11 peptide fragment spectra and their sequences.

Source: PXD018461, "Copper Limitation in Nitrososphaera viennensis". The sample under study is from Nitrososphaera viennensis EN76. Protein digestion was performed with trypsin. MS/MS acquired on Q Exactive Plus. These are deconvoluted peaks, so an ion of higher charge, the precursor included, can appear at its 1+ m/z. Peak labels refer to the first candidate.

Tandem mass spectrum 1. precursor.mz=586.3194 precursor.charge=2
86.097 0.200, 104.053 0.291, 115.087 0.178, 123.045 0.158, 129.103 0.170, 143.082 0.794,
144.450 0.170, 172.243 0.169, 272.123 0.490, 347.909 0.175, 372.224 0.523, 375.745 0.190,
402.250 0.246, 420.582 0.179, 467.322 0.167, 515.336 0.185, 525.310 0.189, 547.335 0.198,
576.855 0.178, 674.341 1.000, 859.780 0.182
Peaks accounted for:
372.224  y(3)+
674.341  y(6)+
143.082  b(2)+
272.123  b(3)+
129.103  y(1)-H2O+
115.087  a(2)+
86.097  immonium L/I
Likeliest peptide: AAELLSQSPQK
Confidence: 0.90
Measured neutral mass: 1170.624 Da; Stretches of unproven order: S6-S8, P9-K11

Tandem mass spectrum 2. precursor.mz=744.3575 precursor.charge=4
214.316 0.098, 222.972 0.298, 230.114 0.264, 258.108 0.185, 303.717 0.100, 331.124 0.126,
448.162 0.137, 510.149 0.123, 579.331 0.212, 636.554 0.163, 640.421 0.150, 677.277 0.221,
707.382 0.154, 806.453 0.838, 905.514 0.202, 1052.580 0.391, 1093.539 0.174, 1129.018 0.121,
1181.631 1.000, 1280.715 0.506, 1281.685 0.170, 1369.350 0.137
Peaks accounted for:
579.331  y(4)+
707.382  y(5)+
806.453  y(6)+
905.514  y(7)+
1052.580  y(8)+
1181.631  y(9)+
1280.715  y(10)+
448.162  b(5)+
677.277  b(7)+
258.108  b(3)-H2O+
230.114  int. TQ
331.124  int. DNT
Likeliest peptide: STSGDTQLGGTDMDNTLVEFVVQEFRK
Confidence: 0.90
Measured neutral mass: 2973.401 Da; Stretches of unproven order: S1-D5, T6-Q7, L8-L17, E24-K27

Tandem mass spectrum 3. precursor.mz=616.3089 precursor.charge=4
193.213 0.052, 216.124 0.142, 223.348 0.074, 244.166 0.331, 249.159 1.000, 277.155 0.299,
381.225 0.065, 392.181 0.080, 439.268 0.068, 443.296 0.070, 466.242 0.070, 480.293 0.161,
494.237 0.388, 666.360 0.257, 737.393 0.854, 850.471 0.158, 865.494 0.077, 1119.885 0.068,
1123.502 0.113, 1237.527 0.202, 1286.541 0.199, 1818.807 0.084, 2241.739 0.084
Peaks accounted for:
244.166  y(2)+
381.225  y(3)+
480.293  y(4)+
666.360  y(6)+
737.393  y(7)+
850.471  y(8)+
277.155  b(2)+
392.181  b(3)+
1286.541  b(11)+
249.159  a(2)+
Likeliest peptide: YIDAYFHDFGGLNVLAADVHPK
Confidence: 0.90
Measured neutral mass: 2461.206 Da; Stretches of unproven order: Y1-I2, A4-G11, L12-V14, A17-D18, P21-K22

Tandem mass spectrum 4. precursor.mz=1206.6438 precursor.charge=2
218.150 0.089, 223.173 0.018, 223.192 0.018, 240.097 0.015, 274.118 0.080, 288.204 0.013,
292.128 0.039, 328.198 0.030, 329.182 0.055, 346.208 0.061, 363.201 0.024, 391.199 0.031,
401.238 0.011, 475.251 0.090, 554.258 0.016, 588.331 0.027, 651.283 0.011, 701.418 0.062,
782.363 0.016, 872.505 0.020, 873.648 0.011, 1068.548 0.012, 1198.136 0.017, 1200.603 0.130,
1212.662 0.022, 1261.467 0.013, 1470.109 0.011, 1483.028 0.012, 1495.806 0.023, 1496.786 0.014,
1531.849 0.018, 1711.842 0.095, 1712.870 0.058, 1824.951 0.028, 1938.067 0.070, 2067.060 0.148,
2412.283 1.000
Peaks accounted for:
218.150  y(2)+
346.208  y(3)+
475.251  y(4)+
588.331  y(5)+
701.418  y(6)+
1212.662  y(11)+
1531.849  y(13)+
872.505  y(15)++
292.128  b(3)+
391.199  b(4)+
554.258  b(5)+
782.363  b(7)+
1200.603  b(10)+
1495.806  b(13)+
1711.842  b(15)+
1824.951  b(16)+
1938.067  b(17)+
2067.060  b(18)+
328.198  y(3)-H2O+
329.182  y(3)-NH3+
274.118  b(3)-H2O+
651.283  b(6)-H2O+
363.201  a(4)+
1198.136  prec-NH3++
2412.283  prec+
Likeliest peptide: GSFVYDIVYRPVVTDLLEQAK
Confidence: 0.99
Measured neutral mass: 2411.273 Da; Stretches of unproven order: G1-F3, Y9-R10, P11-V13, T14-D15, A20-K21

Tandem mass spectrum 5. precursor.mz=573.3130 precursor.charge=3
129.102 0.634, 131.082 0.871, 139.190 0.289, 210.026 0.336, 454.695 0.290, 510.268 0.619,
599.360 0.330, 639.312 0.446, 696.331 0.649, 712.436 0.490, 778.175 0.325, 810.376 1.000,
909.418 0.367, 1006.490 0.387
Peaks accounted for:
510.268  y(4)+
639.312  y(5)+
696.331  y(6)+
810.376  y(7)+
1006.490  y(9)+
599.360  b(6)+
712.436  b(7)+
Likeliest peptide: KGDKAVIPVNGEFSTR
Confidence: 0.90
Measured neutral mass: 1716.917 Da; Stretches of unproven order: K1-V6, P8-V9, F13-R16

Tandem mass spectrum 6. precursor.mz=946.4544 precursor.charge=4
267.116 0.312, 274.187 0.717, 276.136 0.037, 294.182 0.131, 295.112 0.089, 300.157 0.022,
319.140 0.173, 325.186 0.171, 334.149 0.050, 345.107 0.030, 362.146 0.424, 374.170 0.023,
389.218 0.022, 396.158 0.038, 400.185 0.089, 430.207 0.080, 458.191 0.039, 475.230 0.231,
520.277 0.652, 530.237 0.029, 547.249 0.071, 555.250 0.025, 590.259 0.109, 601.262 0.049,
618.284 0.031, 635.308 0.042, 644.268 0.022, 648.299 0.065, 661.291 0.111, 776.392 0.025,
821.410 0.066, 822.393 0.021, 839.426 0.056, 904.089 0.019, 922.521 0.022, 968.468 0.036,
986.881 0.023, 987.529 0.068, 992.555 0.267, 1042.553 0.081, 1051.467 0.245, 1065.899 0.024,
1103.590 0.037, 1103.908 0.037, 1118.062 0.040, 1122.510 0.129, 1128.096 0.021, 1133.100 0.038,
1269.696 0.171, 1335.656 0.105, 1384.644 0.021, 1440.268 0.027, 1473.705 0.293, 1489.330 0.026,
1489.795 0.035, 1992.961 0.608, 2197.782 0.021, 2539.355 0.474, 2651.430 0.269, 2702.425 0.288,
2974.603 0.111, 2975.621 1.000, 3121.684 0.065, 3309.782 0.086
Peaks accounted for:
294.182  y(2)+
520.277  y(4)+
635.308  y(5)+
821.410  y(7)+
968.468  y(8)+
1992.961  y(16)+
295.112  b(2)+
396.158  b(3)+
618.284  y(5)-NH3+
267.116  a(2)+
300.157  int. DIA
374.170  int. PEF
389.218  int. FQI
Likeliest peptide: MYTFDIADKESTFQIPVEREVEWFSVDPEFK
Confidence: 0.90
Measured neutral mass: 3781.788 Da; Stretches of unproven order: M1-Y2, F4-I15, P16-W23, S25-V26, P28-E29, F30-K31

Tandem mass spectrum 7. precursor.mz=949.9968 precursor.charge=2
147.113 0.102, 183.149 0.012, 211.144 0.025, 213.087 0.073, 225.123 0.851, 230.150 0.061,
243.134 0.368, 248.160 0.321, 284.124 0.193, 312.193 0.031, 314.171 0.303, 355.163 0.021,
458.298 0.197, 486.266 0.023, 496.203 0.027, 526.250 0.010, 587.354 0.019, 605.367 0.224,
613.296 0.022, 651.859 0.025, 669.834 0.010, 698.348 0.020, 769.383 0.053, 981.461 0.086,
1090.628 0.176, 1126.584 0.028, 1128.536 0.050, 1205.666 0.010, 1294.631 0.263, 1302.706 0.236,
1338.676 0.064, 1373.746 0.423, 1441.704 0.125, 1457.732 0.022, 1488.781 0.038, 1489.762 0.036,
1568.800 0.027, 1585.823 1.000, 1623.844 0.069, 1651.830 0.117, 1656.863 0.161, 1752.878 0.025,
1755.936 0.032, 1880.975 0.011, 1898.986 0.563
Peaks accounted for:
147.113  y(1)+
248.160  y(2)+
458.298  y(4)+
605.367  y(5)+
1090.628  y(9)+
1205.666  y(10)+
1302.706  y(11)+
651.859  y(11)++
1373.746  y(12)+
1488.781  y(13)+
1585.823  y(14)+
1656.863  y(15)+
1755.936  y(16)+
243.134  b(2)+
314.171  b(3)+
526.250  b(5)+
1294.631  b(12)+
1441.704  b(13)+
1651.830  b(15)+
1752.878  b(16)+
230.150  y(2)-H2O+
587.354  y(5)-H2O+
1568.800  y(14)-NH3+
225.123  b(2)-H2O+
1623.844  a(15)+
1898.986  prec+
183.149  int. PI-CO
211.144  int. PI
213.087  int. PD
284.124  int. APD
312.193  int. PIT
355.163  int. APDA
486.266  int. DLRT
496.203  int. PDAPD
698.348  int. PDLRTD
Likeliest peptide: (ac)-TVAPDAPDLRTDFPITK
Confidence: 0.99
Measured neutral mass: 1897.979 Da; Stretches of unproven order: L9-D12, P14-I15

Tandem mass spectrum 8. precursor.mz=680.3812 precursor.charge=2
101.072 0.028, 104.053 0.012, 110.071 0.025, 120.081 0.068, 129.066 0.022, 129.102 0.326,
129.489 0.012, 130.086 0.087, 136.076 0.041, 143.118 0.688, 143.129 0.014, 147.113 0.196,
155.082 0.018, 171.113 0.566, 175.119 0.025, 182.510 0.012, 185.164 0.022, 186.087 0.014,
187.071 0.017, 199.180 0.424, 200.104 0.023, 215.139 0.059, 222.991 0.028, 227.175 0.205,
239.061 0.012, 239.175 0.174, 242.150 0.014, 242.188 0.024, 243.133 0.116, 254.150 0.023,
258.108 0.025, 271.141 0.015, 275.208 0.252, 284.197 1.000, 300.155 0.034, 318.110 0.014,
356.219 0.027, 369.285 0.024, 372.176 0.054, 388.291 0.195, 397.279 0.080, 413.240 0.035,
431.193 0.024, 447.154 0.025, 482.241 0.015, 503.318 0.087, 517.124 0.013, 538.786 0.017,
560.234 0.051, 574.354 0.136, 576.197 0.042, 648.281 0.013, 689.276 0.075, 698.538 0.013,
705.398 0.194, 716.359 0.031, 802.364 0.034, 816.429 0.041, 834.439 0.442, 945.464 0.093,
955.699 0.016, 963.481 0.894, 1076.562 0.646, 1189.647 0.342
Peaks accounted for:
147.113  y(1)+
275.208  y(2)+
388.291  y(3)+
503.318  y(4)+
574.354  y(5)+
705.398  y(6)+
834.439  y(7)+
963.481  y(8)+
482.241  y(8)++
1076.562  y(9)+
538.786  y(9)++
1189.647  y(10)+
171.113  b(2)+
284.197  b(3)+
397.279  b(4)+
129.102  y(1)-H2O+
130.086  y(1)-NH3+
816.429  y(7)-H2O+
945.464  y(8)-H2O+
143.118  a(2)+
369.285  a(4)+
187.071  int. AD
199.180  int. IL-CO
215.139  int. LE-CO
227.175  int. IL
242.188  int. IK
243.133  int. LE
300.155  int. ADI
318.110  int. MAD
356.219  int. LLE
372.176  int. LEE
431.193  int. MADI
447.154  int. EMAD
104.053  immonium M
Likeliest peptide: GILLEEMADIKK
Confidence: 0.99
Measured neutral mass: 1358.748 Da; Stretches of unproven order: G1-I2

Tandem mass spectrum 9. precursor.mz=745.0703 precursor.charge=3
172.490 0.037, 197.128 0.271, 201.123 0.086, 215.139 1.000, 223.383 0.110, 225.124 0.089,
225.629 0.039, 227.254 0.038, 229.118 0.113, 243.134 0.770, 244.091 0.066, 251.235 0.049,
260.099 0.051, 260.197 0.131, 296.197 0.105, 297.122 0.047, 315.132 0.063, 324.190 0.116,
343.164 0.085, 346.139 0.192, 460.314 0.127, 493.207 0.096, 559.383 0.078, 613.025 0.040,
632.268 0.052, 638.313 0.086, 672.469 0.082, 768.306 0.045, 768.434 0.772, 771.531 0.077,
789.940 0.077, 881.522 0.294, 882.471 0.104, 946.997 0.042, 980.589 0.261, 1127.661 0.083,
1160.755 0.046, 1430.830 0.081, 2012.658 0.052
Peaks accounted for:
260.197  y(2)+
460.314  y(4)+
559.383  y(5)+
672.469  y(6)+
771.531  y(7)+
1430.830  y(13)+
243.134  b(2)+
225.124  b(2)-H2O+
324.190  b(3)-H2O+
638.313  b(6)-H2O+
215.139  a(2)+
201.123  int. VT
229.118  int. VE
244.091  int. EN
297.122  int. ENA-H2O
315.132  int. ENA
343.164  int. VEN
Likeliest peptide: ELVENAFDEDATKVLVTVLK
Confidence: 0.90
Measured neutral mass: 2232.189 Da; Stretches of unproven order: E1-L2, V3-F7, D8-K13, T17-V18, L19-K20

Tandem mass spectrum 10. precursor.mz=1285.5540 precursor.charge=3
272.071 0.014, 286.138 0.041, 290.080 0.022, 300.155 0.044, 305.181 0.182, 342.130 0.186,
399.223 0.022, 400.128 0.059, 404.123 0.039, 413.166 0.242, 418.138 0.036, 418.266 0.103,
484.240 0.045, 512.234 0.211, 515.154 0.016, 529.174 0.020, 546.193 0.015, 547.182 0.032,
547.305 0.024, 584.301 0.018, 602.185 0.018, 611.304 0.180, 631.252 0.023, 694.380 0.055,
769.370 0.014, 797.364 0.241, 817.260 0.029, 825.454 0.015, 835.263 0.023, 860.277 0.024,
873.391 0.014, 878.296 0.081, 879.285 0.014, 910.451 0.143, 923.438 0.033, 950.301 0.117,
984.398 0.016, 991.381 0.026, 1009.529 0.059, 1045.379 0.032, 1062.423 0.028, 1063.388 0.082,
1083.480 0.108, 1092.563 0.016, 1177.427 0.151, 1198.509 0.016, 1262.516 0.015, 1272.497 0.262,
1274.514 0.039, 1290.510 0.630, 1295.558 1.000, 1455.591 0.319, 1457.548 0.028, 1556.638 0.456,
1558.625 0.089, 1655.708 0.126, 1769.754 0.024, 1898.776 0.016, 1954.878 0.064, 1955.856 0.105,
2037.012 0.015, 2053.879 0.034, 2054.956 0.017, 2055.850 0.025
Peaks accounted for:
305.181  y(3)+
418.266  y(4)+
547.305  y(5)+
694.380  y(6)+
923.438  y(9)+
1083.480  y(10)+
1198.509  y(11)+
1295.558  y(12)+
1455.591  y(13)+
1556.638  y(14)+
1655.708  y(15)+
1954.878  y(18)+
290.080  b(2)+
418.138  b(3)+
547.182  b(4)+
835.263  b(7)+
950.301  b(8)+
1063.388  b(9)+
1177.427  b(10)+
1290.510  b(11)+
272.071  b(2)-H2O+
400.128  b(3)-H2O+
529.174  b(4)-H2O+
817.260  b(7)-H2O+
1045.379  b(9)-H2O+
1272.497  b(11)-H2O+
1262.516  a(11)+
286.138  int. DAV
300.155  int. ADI
342.130  int. PED
399.223  int. VGEI
404.123  int. C(cam)GAD
413.166  int. PEDA
512.234  int. PEDAV
602.185  int. PDC(cam)GGD
611.304  int. PEDAVV
Likeliest peptide: EC(cam)QEC(cam)GADINIPEDAVVGEIVTC(cam)PDC(cam)GGDFEIASK
Confidence: 0.99
Measured neutral mass: 3853.640 Da; Stretches of unproven order: E1-C2, C5-A7, P12-V17, G18-I20, G27-D29, A33-K35

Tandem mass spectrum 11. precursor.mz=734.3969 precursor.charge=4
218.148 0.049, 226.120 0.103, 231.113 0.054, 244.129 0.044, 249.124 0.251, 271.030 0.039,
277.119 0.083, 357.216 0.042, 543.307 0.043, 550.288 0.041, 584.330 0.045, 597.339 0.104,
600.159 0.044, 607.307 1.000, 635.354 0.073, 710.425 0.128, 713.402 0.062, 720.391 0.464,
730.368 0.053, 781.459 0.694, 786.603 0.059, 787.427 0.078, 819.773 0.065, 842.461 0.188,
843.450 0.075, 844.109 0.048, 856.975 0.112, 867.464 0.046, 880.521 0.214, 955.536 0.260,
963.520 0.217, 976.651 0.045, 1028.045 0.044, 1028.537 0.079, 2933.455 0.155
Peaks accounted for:
218.148  y(2)+
597.339  y(5)+
710.425  y(6)+
781.459  y(7)+
880.521  y(8)+
543.307  b(4)+
842.461  b(7)+
955.536  b(8)+
713.402  b(12)++
963.520  b(17)++
1028.045  b(18)++
357.216  int. DIK
Likeliest peptide: RLLC(cam)IADIKLNDIGDTNEVALEHLAK
Confidence: 0.90
Measured neutral mass: 2933.558 Da; Stretches of unproven order: R1-C4, I5-D7, K9-D12, I13-N17, E22-L24, A25-K26